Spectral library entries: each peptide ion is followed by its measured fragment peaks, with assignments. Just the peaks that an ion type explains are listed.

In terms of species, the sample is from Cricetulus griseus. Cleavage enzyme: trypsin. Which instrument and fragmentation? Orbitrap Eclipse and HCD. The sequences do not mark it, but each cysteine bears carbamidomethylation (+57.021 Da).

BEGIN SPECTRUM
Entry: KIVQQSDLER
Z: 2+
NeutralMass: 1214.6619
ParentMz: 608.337
# mz	intensity	Ion
129.11	5.9	imm. R
175.12	17.3	y1+
224.18	5.6	b2-H2O+
225.16	4.9	b2-NH3+
228.13	4.7	internal VQ
242.19	11.0	b2+
341.26	8.8	b3+
417.25	15.2	y3+
599.82	19.7	prec-NH3++
619.30	15.9	y5+
747.36	21.4	y6+
799.43	4.9	b7+
857.41	5.6	y7-H2O+
875.42	41.2	y7+
974.49	100.0	y8+
1087.57	26.5	y9+
END SPECTRUM
Probability: 99%

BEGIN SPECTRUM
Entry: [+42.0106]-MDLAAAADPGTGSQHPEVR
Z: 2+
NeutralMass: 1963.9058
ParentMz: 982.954
# mz	intensity	Ion
174.06	2.0	b1+
175.12	5.6	y1+
201.12	1.4	internal DL-CO
229.12	1.2	internal DL
274.19	5.7	y2+
289.08	7.2	b2+
300.16	1.7	internal DLA
329.15	1.9	internal AAAD
374.17	8.3	a3+
400.18	3.2	internal PGTGS
402.17	34.9	b3+
473.21	55.0	b4+
500.28	22.7	y4+
544.24	39.5	b5+
573.78	2.9	y11-H2O++
582.79	45.3	y11++
615.28	18.7	b6+
637.34	7.6	y5+
675.82	2.4	y13++
686.32	4.4	b7+
711.34	4.4	y14++
746.86	5.1	y15++
765.40	1.4	y6+
782.37	3.3	y16++
838.92	2.5	y17++
896.44	1.4	y18++
909.45	6.8	y8+
973.94	3.5	prec-H2O++
1010.49	3.1	y9+
1067.53	3.6	y10+
1146.57	1.8	y11-H2O+
1147.55	2.5	y11-NH3+
1164.57	100.0	y11+
1261.59	1.5	y12-H2O+
1279.60	22.7	y12+
1350.64	20.3	y13+
1421.68	18.5	y14+
1465.64	4.5	b15+
1492.71	13.3	y15+
1563.75	5.5	y16+
END SPECTRUM
Probability: 99%

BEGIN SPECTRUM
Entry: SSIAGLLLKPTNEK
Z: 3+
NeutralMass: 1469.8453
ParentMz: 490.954
# mz	intensity	Ion
157.13	7.6	internal IA-CO
173.13	16.7	internal SI-CO
175.07	28.0	b2+
185.13	8.2	internal IA
201.12	8.8	internal SI
242.15	34.9	internal IAG
270.15	23.6	b3-H2O+
284.20	15.8	internal GLL
355.23	22.6	internal IAGL
471.78	11.7	y8++
528.33	7.0	y9++
556.84	29.9	y10++
570.29	5.8	y5-H2O+
588.29	56.0	y5+
592.36	100.0	y11++
648.89	27.5	y12++
692.41	9.2	y13++
716.39	27.7	y6+
829.48	33.5	y7+
942.56	18.6	y8+
1112.66	6.8	y10+
END SPECTRUM
Probability: 99%

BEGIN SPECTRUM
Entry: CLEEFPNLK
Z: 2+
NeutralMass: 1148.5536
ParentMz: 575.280
# mz	intensity	Ion
120.08	35.9	imm. F
129.10	25.7	y1-H2O+
130.09	13.8	y1-NH3+
133.04	19.0	a1+
147.11	16.9	y1+
246.13	100.0	a2+
274.12	19.1	b2+
325.19	9.1	internal PNL
403.16	11.3	b3+
471.29	42.8	y4+
618.36	20.5	y5+
858.44	11.3	y7-H2O+
876.45	49.3	y7+
989.53	10.5	y8+
END SPECTRUM
Probability: 99%

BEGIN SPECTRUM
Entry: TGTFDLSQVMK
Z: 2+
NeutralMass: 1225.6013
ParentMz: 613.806
# mz	intensity	Ion
129.10	91.9	y1-H2O+
130.09	26.7	y1-NH3+
131.08	28.6	a2+
147.11	55.8	y1+
159.08	55.4	b2+
242.11	19.9	b3-H2O+
260.12	32.7	b3+
278.15	27.4	y2+
377.22	18.0	y3+
554.28	26.3	y10-H2O++
592.31	55.4	y5+
705.40	54.2	y6+
820.42	100.0	y7+
967.49	83.5	y8+
1068.54	23.4	y9+
END SPECTRUM
Probability: 99%

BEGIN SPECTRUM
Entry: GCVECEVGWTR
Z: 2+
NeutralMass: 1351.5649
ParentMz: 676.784
# mz	intensity	Ion
175.12	14.2	y1+
190.06	15.7	a2+
201.12	6.8	internal VE-CO
218.06	97.2	b2+
229.12	10.9	internal VE
232.11	6.3	internal CV-CO
259.14	2.7	y2-NH3+
260.11	3.3	internal CV
272.07	3.3	internal EC-H2O
276.17	20.5	y2+
289.13	3.0	a3+
290.08	5.9	internal EC
317.13	23.3	b3+
389.15	7.7	internal CVE
419.12	2.5	internal ECE
428.16	2.5	b4-H2O+
446.17	8.7	b4+
454.21	4.3	y7++
462.25	11.0	y3+
518.19	2.2	internal VECE
519.27	58.4	y4+
618.33	32.0	y5+
729.37	2.6	y6-H2O+
735.24	2.6	b6+
747.38	28.4	y6+
907.41	78.6	y7+
1018.44	11.9	y8-H2O+
1036.45	100.0	y8+
1135.52	52.5	y9+
END SPECTRUM
Probability: 99%